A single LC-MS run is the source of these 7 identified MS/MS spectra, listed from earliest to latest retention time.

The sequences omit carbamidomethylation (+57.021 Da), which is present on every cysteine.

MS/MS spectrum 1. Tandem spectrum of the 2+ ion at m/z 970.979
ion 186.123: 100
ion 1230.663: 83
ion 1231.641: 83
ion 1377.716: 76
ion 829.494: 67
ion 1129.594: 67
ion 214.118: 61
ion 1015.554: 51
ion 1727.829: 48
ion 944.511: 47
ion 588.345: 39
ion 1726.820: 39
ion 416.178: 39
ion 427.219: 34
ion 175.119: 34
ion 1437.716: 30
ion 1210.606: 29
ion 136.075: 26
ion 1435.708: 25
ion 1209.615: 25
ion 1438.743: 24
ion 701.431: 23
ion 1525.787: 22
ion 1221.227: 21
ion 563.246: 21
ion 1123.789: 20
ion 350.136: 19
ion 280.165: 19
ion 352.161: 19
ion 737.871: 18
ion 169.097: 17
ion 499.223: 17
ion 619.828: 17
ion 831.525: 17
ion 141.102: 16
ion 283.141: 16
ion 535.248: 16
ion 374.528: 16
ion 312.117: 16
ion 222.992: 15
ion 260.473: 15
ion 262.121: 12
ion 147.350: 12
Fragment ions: y1 175.119, a2 186.123, b2 214.118, b3-H2O 283.141, SDF internal 350.136, b4 416.178, a5 535.248, b5 563.246, y5 588.345, y6 701.431, y7 829.494, y8 944.511, y9 1015.554, y10 1129.594, y11 1230.663, y12 1377.716, y15 1726.820, y15 iso1 1727.829
Shortlist:
#1 NVSDFFTNADQITNVVR selected as M+1 (99%)
Modifications: none
Cleavages seen: 11 of 16
From protein: Uncharacterized protein (HMP0721_0570, E6MEY7)
Residues whose order the peaks leave open: N1-V2, S3-D4, T13-V16

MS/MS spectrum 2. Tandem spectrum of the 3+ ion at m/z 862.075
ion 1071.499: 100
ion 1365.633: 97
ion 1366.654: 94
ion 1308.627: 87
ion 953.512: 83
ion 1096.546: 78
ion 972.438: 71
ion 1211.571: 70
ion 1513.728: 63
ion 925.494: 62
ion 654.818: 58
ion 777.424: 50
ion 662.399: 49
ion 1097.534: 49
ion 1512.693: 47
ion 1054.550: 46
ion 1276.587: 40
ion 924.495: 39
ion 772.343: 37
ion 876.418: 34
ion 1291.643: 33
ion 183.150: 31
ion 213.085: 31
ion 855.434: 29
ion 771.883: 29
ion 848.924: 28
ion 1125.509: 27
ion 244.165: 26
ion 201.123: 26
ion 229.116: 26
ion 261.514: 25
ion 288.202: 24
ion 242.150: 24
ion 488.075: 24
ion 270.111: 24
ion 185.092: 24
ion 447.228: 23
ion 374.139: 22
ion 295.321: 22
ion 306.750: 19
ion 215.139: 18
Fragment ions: PD-CO internal 185.092, PD internal 213.085, GPD internal 270.111, y2 288.202, y11++ 654.818, y5 662.399, b7 772.343, y6 777.424, y7 924.495, y7 iso1 925.494, b9 972.438, b10 1071.499, y9 1096.546, y10 1211.571, y11 1308.627, y12 1365.633, y13 1512.693
Shortlist:
#1 KNEGDEVEAVFGPDGDFDLNFIR selected as M+1 (99%)
Modifications: none
Cleavages seen: 11 of 22
From protein: GMP synthase [glutamine-hydrolyzing] (guaA, E6MDI1)
Residues whose order the peaks leave open: K1-V7, E8-A9, G15-D16, L19-F21, I22-R23

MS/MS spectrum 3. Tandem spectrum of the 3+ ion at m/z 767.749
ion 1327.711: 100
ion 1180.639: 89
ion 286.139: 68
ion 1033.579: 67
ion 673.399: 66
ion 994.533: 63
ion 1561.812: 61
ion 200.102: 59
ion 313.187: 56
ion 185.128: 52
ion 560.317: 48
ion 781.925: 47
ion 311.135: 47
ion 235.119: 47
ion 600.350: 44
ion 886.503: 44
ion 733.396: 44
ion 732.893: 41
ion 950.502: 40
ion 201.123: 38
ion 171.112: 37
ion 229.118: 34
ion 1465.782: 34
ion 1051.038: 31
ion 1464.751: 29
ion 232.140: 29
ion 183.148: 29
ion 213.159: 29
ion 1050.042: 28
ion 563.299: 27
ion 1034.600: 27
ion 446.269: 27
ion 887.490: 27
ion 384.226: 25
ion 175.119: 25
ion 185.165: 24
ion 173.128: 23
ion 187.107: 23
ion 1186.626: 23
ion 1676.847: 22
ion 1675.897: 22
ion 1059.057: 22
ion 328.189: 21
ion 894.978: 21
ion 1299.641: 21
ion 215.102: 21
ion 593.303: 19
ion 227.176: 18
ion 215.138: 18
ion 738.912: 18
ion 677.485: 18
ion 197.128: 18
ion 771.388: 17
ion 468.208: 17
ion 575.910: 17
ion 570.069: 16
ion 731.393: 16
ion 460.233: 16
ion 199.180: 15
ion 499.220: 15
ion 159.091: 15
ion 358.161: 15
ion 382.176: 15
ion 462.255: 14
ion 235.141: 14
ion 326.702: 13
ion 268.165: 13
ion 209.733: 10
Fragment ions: IG internal 171.112, y1 175.119, b2 185.128, VL-CO internal 185.165, TI-H2O internal 197.128, QA internal 200.102, VL internal 213.159, TI internal 215.138, y2 232.140, PH internal 235.119, b3 313.187, b4 384.226, y4 446.269, y5 560.317, y6 673.399, y12++ 732.893, y12++ iso1 733.396, y8 886.503, y15++ 894.978, y16-NH3++ 950.502, y17++ 994.533, y9 1033.579, y18-NH3++ 1050.042, y10 1180.639, y11 1327.711, y12 1464.751, y13 1561.812, y14 1675.897
Shortlist:
#1 ALQAQINPHFFFNVLNTIGR selected as M+1 (99%)
Modifications: none
Cleavages seen: 16 of 19
From protein: ATPase/histidine kinase/DNA gyrase B/HSP90 domain protein (HMP0721_1950, E6MIW5)
Residues whose order the peaks leave open: A1-L2, N13-V14, T17-I18

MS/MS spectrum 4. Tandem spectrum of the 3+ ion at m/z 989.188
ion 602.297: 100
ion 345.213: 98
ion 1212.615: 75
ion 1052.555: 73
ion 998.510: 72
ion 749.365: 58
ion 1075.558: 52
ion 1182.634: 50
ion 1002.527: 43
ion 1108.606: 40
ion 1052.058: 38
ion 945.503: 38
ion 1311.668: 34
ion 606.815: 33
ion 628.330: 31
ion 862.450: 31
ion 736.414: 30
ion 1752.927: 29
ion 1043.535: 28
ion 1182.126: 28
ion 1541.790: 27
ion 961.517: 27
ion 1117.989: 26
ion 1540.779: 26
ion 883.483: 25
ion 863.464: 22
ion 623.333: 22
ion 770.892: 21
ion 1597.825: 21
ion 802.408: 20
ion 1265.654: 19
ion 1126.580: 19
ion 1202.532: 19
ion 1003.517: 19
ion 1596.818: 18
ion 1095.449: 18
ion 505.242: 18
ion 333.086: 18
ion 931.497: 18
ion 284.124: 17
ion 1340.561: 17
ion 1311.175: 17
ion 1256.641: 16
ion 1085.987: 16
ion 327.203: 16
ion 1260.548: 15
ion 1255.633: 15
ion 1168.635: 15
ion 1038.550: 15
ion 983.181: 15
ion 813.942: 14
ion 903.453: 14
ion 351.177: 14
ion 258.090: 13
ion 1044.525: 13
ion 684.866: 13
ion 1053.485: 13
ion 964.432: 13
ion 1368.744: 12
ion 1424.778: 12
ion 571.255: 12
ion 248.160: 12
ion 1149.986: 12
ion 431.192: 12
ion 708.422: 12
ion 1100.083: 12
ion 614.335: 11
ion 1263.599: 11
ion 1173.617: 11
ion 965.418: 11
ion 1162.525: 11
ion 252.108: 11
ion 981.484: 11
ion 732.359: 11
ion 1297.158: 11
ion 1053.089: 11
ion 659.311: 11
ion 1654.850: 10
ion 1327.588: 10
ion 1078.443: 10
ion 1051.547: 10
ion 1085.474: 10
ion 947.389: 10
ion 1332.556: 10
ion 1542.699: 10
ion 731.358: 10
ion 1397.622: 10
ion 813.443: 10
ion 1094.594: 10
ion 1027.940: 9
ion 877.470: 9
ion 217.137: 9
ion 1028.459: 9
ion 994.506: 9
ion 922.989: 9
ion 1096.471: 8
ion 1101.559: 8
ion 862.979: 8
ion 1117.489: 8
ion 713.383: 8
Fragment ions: y2 248.160, HN internal 252.108, PC internal 258.090, y3-H2O 327.203, y3 345.213, VHN internal 351.177, y4 505.242, y5 602.297, y10++ 606.815, b5 623.333, b10++ 628.330, b11++ 684.866, a6 708.422, b12++ 713.383, y6-H2O 731.358, y6-H2O iso1 732.359, b6 736.414, y6 749.365, b13++ 770.892, y7 862.450, b7 883.483, b16++ 945.503, y8 961.517, b8-NH3 981.484, precursor-NH3+++ 983.181, b8 998.510, b17++ 1002.527, b18-NH3++ 1043.535, b18++ 1052.058, b18++ iso1 1052.555, y9 1075.558, b19-NH3++ 1100.083, b19++ 1108.606, b20-NH3++ 1173.617, b20++ 1182.126, b20++ iso1 1182.634, y10 1212.615, b10 1255.633, b10 iso1 1256.641, y11 1311.668, b11 1368.744, y12 1424.778, b13 1540.779, b13 iso1 1541.790, y14 1596.818, y14 iso1 1597.825, b15 1752.927
Shortlist:
#1 RGVYFIFDKEIGDLVHNVIFPCPTK selected as M+1 (99%)
Modifications: only the fixed ones
Cleavages seen: 18 of 24
From protein: FAD dependent oxidoreductase (HMP0721_2298, E6MJW3)
Residues whose order the peaks leave open: R1-F5, K9-E10, T24-K25

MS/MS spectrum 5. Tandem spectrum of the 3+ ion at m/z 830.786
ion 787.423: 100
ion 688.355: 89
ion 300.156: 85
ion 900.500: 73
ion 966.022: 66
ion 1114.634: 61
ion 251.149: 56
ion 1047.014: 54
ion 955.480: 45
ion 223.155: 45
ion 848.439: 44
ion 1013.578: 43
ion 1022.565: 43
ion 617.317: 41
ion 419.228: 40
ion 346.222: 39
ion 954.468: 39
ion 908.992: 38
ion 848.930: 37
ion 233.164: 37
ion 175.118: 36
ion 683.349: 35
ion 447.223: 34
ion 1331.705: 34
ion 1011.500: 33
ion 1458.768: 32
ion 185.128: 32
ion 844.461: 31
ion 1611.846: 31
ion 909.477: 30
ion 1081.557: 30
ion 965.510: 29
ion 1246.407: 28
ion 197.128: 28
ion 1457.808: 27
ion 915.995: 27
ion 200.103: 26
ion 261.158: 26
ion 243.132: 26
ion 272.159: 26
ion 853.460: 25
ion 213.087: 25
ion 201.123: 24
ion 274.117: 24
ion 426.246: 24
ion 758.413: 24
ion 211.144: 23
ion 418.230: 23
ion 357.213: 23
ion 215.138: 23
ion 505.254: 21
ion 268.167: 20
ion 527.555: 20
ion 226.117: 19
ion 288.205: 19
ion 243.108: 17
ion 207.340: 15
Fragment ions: y2-NH3 201.123, a3 272.159, b3 300.156, TAAI internal 357.213, y4 418.230, a4 419.228, b4 447.223, y6 683.349, y14++ 758.413, y16++ 844.461, y8 853.460, y17++ 908.992, y18++ 965.510, y10 1081.557, y12 1331.705
Shortlist:
#1 ADLFILETAAILHDIGIHQAEAK selected as M+1 (99%)
Modifications: none
Cleavages seen: 11 of 22
From protein: HD domain-containing protein (HMP0721_1793, E6MIF8)
Residues whose order the peaks leave open: A1-L3, T8-A9, A10-I11, L12-H13, D14-I15, G16-I17, H18-Q19, A20-K23

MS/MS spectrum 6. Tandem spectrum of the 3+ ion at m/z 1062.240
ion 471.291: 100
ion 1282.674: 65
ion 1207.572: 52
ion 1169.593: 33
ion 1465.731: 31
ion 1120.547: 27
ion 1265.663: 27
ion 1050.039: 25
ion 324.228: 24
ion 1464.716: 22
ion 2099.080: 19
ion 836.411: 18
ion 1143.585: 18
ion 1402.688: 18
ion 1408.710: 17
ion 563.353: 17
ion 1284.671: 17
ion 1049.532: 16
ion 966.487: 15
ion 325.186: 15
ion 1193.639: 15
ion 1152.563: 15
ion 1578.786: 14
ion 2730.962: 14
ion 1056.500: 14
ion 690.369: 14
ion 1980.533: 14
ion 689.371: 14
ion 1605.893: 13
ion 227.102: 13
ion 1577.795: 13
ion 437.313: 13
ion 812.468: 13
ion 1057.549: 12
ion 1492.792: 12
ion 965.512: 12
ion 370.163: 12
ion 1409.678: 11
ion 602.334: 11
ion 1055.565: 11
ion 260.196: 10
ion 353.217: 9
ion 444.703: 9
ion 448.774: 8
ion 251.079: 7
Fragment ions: y2 260.196, LPL internal 324.228, NLP internal 325.186, LPLL internal 437.313, y4 471.291, y5 602.334, y6 689.371, y6 iso1 690.369, b8 812.468, y7 836.411, b10 1055.565, y10 1120.547, y11-CH4SO 1143.585, b11-NH3 1152.563, b11 1169.593, y11 1207.572, b12-NH3 1265.663, b12 1282.674, y14 1464.716, y14 iso1 1465.731, b14 1492.792, y15 1577.795, y15 iso1 1578.786, b15 1605.893
Shortlist:
#1 IGFPVANIENNLPLLIGSISGNIM[+15.9949]SMPNLK selected as M+2 (90%)
Modifications: oxidation on M24
Cleavages seen: 14 of 29
From protein: Ribulose bisphosphate carboxylase large chain, catalytic domain protein (HMP0721_0955, E6MG22)
Residues whose order the peaks leave open: I1-I8, E9-N10, P13-L14, G17-I19, G21-I23, P27-N28, L29-K30

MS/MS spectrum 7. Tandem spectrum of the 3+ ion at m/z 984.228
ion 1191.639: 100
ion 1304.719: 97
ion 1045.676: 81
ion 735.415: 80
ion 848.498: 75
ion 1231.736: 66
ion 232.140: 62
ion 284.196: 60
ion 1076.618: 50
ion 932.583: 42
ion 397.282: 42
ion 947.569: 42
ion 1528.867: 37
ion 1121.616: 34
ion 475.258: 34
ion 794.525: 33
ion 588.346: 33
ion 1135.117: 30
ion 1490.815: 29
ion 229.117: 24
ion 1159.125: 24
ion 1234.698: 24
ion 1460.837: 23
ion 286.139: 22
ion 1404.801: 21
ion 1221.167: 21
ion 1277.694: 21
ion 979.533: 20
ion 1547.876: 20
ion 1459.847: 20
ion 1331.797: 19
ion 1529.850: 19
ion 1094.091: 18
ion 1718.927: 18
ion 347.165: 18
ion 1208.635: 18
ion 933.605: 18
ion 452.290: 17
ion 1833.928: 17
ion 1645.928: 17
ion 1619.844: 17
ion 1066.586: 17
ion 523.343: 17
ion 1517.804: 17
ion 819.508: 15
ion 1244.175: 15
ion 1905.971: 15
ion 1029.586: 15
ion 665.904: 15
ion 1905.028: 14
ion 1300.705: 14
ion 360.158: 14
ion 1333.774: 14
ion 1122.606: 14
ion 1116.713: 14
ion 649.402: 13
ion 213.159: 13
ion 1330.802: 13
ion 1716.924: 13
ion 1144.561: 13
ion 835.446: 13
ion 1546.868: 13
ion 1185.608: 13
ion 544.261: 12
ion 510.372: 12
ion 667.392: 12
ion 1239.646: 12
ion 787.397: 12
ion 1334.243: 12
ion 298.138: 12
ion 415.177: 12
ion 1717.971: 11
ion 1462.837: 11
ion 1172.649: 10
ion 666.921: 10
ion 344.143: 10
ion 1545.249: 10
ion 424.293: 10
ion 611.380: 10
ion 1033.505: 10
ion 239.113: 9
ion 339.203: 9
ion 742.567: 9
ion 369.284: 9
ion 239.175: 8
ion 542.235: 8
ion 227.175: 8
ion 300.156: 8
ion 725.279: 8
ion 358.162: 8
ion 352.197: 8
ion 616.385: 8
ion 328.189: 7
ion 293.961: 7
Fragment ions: LV internal 213.159, LI internal 227.175, VE internal 229.117, y2 232.140, TH internal 239.113, b3 284.196, ADV internal 286.139, IAD internal 300.156, DVE internal 344.143, y3 347.165, THL internal 352.197, LDE internal 358.162, a4 369.284, b4 397.282, y4 475.258, b5 510.372, b10++ 523.343, y5 588.346, b12++ 616.385, b13++ 665.904, y6 735.415, b8 819.508, y7 848.498, b9 932.583, y8 947.569, b10 1045.676, y9 1076.618, b11 1116.713, b22-H2O++ 1172.649, y10 1191.639, b12 1231.736, y11 1304.719, b13 1330.802, b13 iso1 1331.797, b14 1459.847, y13 1490.815, b15-H2O 1528.867, b15 1546.868, b15 iso1 1547.876, y14 1619.844, b16 1645.928, y15 1718.927, y16 1833.928, y17 1905.028
Shortlist:
#1 ALVLIATHLIADVESVLDEVIFIKDGR selected as M+1 (99%)
Modifications: none
Cleavages seen: 21 of 26
From protein: ABC transporter, ATP-binding protein (HMP0721_0133, E6MDQ1)
Residues whose order the peaks leave open: A1-V3, A6-H8, G26-R27

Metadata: The study's record names Anaerostipes caccae and Pseudoramibacter alactolyticus. Sample details: material: cells; time: mid-exponential phase. The protein sample was treated with trypsin for digestion. Instrument: Q Exactive; fragmentation: HCD.